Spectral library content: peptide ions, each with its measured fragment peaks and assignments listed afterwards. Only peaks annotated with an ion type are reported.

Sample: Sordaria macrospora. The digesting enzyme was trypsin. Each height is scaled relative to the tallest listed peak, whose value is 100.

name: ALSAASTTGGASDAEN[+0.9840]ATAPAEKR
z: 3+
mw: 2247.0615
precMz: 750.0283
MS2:
m/z 159.076: 18 (int(SA)),
m/z 175.119: 13 (y1),
m/z 185.128: 36 (b2),
m/z 187.070: 2 (int(DA)),
m/z 198.089: 2 (int(TGG-H2O)),
m/z 212.102: 4 (int(SAA-H2O)),
m/z 216.097: 5 (int(TGG)),
m/z 230.113: 17 (int(SAA)),
m/z 254.149: 31 (b3-H2O),
m/z 272.160: 16 (b3),
m/z 303.214: 15 (y2),
m/z 316.112: 3 (int(DAE)),
m/z 317.143: 2 (int(SAAS)),
m/z 325.187: 20 (b4-H2O),
m/z 343.199: 3 (b4),
m/z 386.240: 8 (a5),
m/z 396.223: 4 (b5-H2O),
m/z 414.233: 11 (b5),
m/z 432.254: 2 (y3),
m/z 600.346: 100 (y5),
m/z 671.382: 35 (y6),
m/z 772.435: 24 (y7),
m/z 843.465: 44 (y8),
m/z 909.408: 3 (y19-NH3²⁺),
m/z 953.440: 3 (y20²⁺),
m/z 958.498: 32 (y9),
m/z 1087.540: 24 (y10),
m/z 1158.569: 29 (y11),
m/z 1273.589: 12 (y12),
m/z 1360.634: 17 (y13),
m/z 1431.674: 2 (y14),
m/z 1545.697: 7 (y16),
m/z 1646.743: 10 (y17),
m/z 1834.832: 32 (y19)
Match confidence: secure, 99%

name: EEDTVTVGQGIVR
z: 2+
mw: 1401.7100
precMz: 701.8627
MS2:
m/z 102.055: 4 (a1),
m/z 173.128: 3 (int(TV-CO)),
m/z 175.119: 8 (y1),
m/z 189.087: 4 (int(DT-CO)),
m/z 199.071: 3 (int(DT-H2O)),
m/z 201.123: 3 (int(TV)),
m/z 217.082: 5 (int(DT)),
m/z 231.097: 7 (a2),
m/z 241.081: 11 (b2-H2O),
m/z 259.093: 4 (b2),
m/z 274.186: 3 (y2),
m/z 356.109: 7 (b3-H2O),
m/z 374.118: 3 (b3),
m/z 444.293: 7 (y4),
m/z 457.155: 23 (b4-H2O),
m/z 475.164: 4 (b4),
m/z 546.240: 2 (a5),
m/z 556.224: 4 (b5-H2O),
m/z 572.350: 4 (y5),
m/z 574.236: 1 (b5),
m/z 612.345: 3 (y6-NH3),
m/z 657.273: 6 (b6-H2O),
m/z 728.440: 28 (y7),
m/z 829.488: 100 (y8),
m/z 928.556: 21 (y9),
m/z 1029.604: 9 (y10),
m/z 1144.631: 13 (y11)
Match confidence: secure, 99%

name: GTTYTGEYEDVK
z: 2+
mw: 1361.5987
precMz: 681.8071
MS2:
m/z 129.102: 9 (y1-H2O),
m/z 130.086: 6 (y1-NH3),
m/z 136.076: 26 (imm(Y)),
m/z 141.065: 7 (b2-H2O),
m/z 147.113: 14 (y1),
m/z 159.077: 8 (b2),
m/z 187.071: 1 (int(GE)),
m/z 187.107: 1 (int(DV-CO)),
m/z 215.103: 1 (int(DV)),
m/z 228.171: 2 (y2-H2O),
m/z 237.123: 31 (int(TY-CO)),
m/z 242.113: 40 (b3-H2O),
m/z 245.077: 1 (int(ED)),
m/z 246.181: 30 (y2),
m/z 247.109: 2 (int(TY-H2O)),
m/z 260.125: 6 (b3),
m/z 265.118: 15 (int(TY)),
m/z 288.120: 2 (int(TGE)),
m/z 293.113: 4 (int(EY)),
m/z 350.134: 2 (int(GEY)),
m/z 361.209: 14 (y3),
m/z 395.193: 3 (a4),
m/z 405.174: 7 (b4-H2O),
m/z 408.140: 8 (int(YED)),
m/z 423.190: 2 (b4),
m/z 451.183: 2 (int(YTGE)),
m/z 472.241: 2 (y4-H2O),
m/z 490.250: 11 (y4),
m/z 506.225: 2 (b5-H2O),
m/z 543.241: 2 (y9-H2O²⁺),
m/z 563.240: 2 (b6-H2O),
m/z 593.764: 13 (y10-H2O²⁺),
m/z 653.313: 20 (y5),
m/z 782.350: 11 (y6),
m/z 839.377: 80 (y7),
m/z 922.413: 5 (y8-H2O),
m/z 940.424: 100 (y8),
m/z 1085.470: 4 (y9-H2O),
m/z 1103.490: 35 (y9),
m/z 1204.526: 8 (y10)
Match confidence: secure, 99%

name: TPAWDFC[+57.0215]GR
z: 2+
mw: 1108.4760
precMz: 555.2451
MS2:
m/z 120.080: 1 (imm(F)),
m/z 133.042: 1 (imm(C(cam))),
m/z 141.102: 22 (int(PA-CO)),
m/z 158.092: 2 (y1-NH3),
m/z 169.097: 27 (int(PA)),
m/z 171.113: 43 (a2),
m/z 175.119: 7 (y1),
m/z 181.096: 2 (b2-H2O),
m/z 199.108: 40 (b2),
m/z 232.140: 4 (y2),
m/z 252.133: 13 (b3-H2O),
m/z 270.144: 31 (b3),
m/z 355.176: 4 (int(PAW)),
m/z 373.148: 2 (int(AWD)),
m/z 375.144: 3 (y3-NH3),
m/z 392.172: 9 (y3),
m/z 412.160: 4 (y6-NH3²⁺),
m/z 428.227: 5 (a4),
m/z 456.225: 1 (b4),
m/z 470.203: 5 (int(PAWD)),
m/z 504.720: 21 (y8²⁺),
m/z 522.207: 2 (y4-NH3),
m/z 539.240: 52 (y4),
m/z 546.246: 1 (precursor-H2O²⁺),
m/z 571.251: 2 (b5),
m/z 637.239: 3 (y5-NH3),
m/z 654.267: 80 (y5),
m/z 823.319: 2 (y6-NH3),
m/z 840.343: 100 (y6),
m/z 911.383: 84 (y7),
m/z 1008.425: 9 (y8)
Match confidence: secure, 99%

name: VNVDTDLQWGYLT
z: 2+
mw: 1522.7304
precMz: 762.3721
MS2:
m/z 120.066: 10 (y1),
m/z 136.075: 100 (imm(Y)),
m/z 159.091: 25 (imm(W)),
m/z 186.124: 8 (a2),
m/z 193.096: 10 (int(GY-CO)),
m/z 197.091: 10 (b2-NH3),
m/z 214.118: 67 (b2),
m/z 215.139: 21 (y2-H2O),
m/z 217.082: 3 (int(DT)),
m/z 221.092: 14 (int(GY)),
m/z 233.149: 46 (y2),
m/z 242.150: 4 (int(LQ)),
m/z 244.108: 15 (int(WG)),
m/z 249.160: 10 (int(YL-CO)),
m/z 277.154: 9 (int(YL)),
m/z 313.186: 11 (b3),
m/z 315.143: 4 (int(QW)),
m/z 316.151: 2 (int(VDT)),
m/z 329.146: 4 (int(NVD)),
m/z 332.108: 8 (int(DTD)),
m/z 334.175: 9 (int(GYL)),
m/z 378.202: 3 (y3-H2O),
m/z 407.170: 29 (int(WGY)),
m/z 428.216: 8 (b4),
m/z 431.176: 2 (int(VDTD)),
m/z 435.225: 11 (y4-H2O),
m/z 445.194: 4 (int(DTDL)),
m/z 458.223: 3 (int(TDLQ)),
m/z 485.250: 2 (int(LQWG)),
m/z 512.235: 3 (b5-NH3),
m/z 529.263: 3 (b5),
m/z 621.302: 3 (y5-H2O),
m/z 626.274: 2 (b6-H2O),
m/z 639.312: 9 (y5),
m/z 644.293: 13 (b6),
m/z 739.359: 4 (b7-H2O),
m/z 740.347: 3 (b7-NH3),
m/z 757.372: 11 (b7),
m/z 868.405: 4 (b8-NH3),
m/z 885.423: 22 (b8),
m/z 1071.510: 4 (b9),
m/z 1110.523: 4 (b10-H2O),
m/z 1111.514: 4 (b10-NH3),
m/z 1128.530: 33 (b10),
m/z 1291.587: 11 (b11)
Match confidence: secure, 99%